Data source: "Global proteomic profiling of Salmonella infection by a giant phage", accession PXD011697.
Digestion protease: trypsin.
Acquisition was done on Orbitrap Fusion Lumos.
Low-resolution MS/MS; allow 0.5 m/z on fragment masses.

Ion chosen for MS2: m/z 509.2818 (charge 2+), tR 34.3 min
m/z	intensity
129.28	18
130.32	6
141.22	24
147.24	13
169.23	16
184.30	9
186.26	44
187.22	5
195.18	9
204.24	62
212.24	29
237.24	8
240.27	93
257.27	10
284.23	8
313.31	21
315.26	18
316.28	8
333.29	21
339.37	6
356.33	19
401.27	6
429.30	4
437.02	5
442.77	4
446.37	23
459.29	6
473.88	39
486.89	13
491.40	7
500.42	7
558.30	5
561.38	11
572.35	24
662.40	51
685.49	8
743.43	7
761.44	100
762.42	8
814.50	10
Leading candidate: AK(+57.02)VTDIEGK
Match probability: 70%
Not ruled out: (+57.02)-AKVTDIEGK (prob. 5%); something else (prob. 25%)
Measured neutral mass: 1016.549 Da
Explained peaks for the first candidate: y1-H2O at 129.28; y1 at 147.24; y2-H2O at 186.26; y2 at 204.24; b2-NH3 at 240.27; b2 at 257.27; y3-H2O at 315.26; y3 at 333.29; b3-NH3 at 339.37; b3 at 356.33; y4 at 446.37; y8++ at 473.88; precursor-H2O++ at 500.42; y5 at 561.38; b5 at 572.35; y6 at 662.40; b6 at 685.49; y7-H2O at 743.43; y7 at 761.44; y7 isotope at 762.42; b7 at 814.50